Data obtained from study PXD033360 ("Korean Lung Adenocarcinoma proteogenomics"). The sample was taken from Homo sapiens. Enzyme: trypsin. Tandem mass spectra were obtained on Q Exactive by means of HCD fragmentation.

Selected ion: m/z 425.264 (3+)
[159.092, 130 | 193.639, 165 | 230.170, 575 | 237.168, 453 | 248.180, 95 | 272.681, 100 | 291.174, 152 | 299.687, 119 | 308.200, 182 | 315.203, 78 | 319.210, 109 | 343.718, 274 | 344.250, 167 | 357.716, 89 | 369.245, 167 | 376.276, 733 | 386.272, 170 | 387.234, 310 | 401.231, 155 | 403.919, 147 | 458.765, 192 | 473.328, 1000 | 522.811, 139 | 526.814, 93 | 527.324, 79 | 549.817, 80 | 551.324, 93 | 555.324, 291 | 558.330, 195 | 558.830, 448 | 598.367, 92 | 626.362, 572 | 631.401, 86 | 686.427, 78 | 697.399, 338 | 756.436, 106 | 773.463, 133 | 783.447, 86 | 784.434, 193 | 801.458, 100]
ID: (tmt)-RWAASPK(tmt) (confident, 99%)
Modifications: a TMT 6/10/11-plex tag on the N-terminus and a TMT 6/10/11-plex tag on K7; Explained intensity: 60%; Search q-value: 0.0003; Order not fixed by the main ion series: W2-A3
What each peak is:
[159.092, 130 <imm W> | 193.639, 165 <b1(2+)> | 230.170, 575 <whole tag> | 237.168, 453 <y2(2+)> | 248.180, 95 <n/a> | 272.681, 100 <n/a> | 291.174, 152 <n/a> | 299.687, 119 <n/a> | 308.200, 182 <n/a> | 315.203, 78 <n/a> | 319.210, 109 <n/a> | 343.718, 274 <n/a> | 344.250, 167 <n/a> | 357.716, 89 <b4(2+)> | 369.245, 167 <n/a> | 376.276, 733 <y1> | 386.272, 170 <b1> | 387.234, 310 <n/a> | 401.231, 155 <b5(2+)> | 403.919, 147 <n/a> | 458.765, 192 <n/a> | 473.328, 1000 <y2> | 522.811, 139 <n/a> | 526.814, 93 <n/a> | 527.324, 79 <n/a> | 549.817, 80 <n/a> | 551.324, 93 <n/a> | 555.324, 291 <b2-NH3> | 558.330, 195 <n/a> | 558.830, 448 <n/a> | 598.367, 92 <n/a> | 626.362, 572 <b3-NH3> | 631.401, 86 <y4> | 686.427, 78 <n/a> | 697.399, 338 <b4-NH3> | 756.436, 106 <n/a> | 773.463, 133 <a5> | 783.447, 86 <b5-H2O> | 784.434, 193 <b5-NH3> | 801.458, 100 <b5>]